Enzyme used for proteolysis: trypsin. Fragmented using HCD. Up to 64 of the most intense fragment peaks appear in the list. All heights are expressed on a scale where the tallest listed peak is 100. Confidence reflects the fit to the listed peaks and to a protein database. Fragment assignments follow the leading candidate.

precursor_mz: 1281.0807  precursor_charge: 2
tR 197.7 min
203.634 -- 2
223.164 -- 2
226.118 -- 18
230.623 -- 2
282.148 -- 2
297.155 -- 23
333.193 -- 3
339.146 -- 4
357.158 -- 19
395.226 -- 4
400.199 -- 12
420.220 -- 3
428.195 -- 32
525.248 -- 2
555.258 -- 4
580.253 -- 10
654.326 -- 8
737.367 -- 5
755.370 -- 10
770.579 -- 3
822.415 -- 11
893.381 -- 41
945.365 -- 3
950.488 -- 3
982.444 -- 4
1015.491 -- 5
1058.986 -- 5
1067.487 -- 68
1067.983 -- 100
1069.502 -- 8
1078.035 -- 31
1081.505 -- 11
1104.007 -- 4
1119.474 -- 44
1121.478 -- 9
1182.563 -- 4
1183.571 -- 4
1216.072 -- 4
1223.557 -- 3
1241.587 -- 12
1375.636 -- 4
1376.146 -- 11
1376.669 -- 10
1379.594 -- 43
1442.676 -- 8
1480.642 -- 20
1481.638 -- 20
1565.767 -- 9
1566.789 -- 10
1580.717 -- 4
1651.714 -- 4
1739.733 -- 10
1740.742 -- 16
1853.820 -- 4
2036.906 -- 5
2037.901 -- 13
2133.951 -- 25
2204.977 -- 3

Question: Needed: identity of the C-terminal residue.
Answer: Lysine, symbol K.

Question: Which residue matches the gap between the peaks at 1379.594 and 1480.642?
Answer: The residue mass of threonine (T) is 101.048, which matches the gap of 101.048.

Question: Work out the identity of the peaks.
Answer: 333.193 (y2); 420.220 (y3); 580.253 (y4); 893.381 (y7); 1119.474 (y9); 1379.594 (y11); 1480.642 (y12); 1739.733 (y14); 2036.906 (y17); 2133.951 (y18); 1067.487 (y18++); 2204.977 (y19); 357.158 (b3); 428.195 (b4); 525.248 (b5); 822.415 (b8); 982.444 (b9); 1081.505 (b10); 1182.563 (b11); 1442.676 (b13); 339.146 (b3-H2O); 400.199 (a4); 226.118 (int PQ); 297.155 (int PQA); 395.226 (int PPSL); 555.258 (int PPSLC[Carbamidomethyl]); 654.326 (int PPSLC[Carbamidomethyl]V); 1067.983 (y18++ M+1); 1183.571 (b11 M+1); 1481.638 (y12 M+1); 1740.742 (y14 M+1)

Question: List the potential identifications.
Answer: MPQAPPSLC[Carbamidomethyl]VTPYPEPSEC[Carbamidomethyl]SWK [99%]

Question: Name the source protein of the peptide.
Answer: Valine--tRNA ligase (VARS1, P26640), residues 1079 to 1100.

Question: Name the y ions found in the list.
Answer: y2, y3, y4, y7, y9, y11, y12, y14, y17, y18 and y19.

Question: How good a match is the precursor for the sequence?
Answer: The calculated m/z equals 1281.0791; accordingly, the error equals +1.2 ppm.

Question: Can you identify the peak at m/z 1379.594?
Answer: That's y11 at m/z 1379.594, in other words the last 11 residues (PYPEPSECSWK), charge 1+.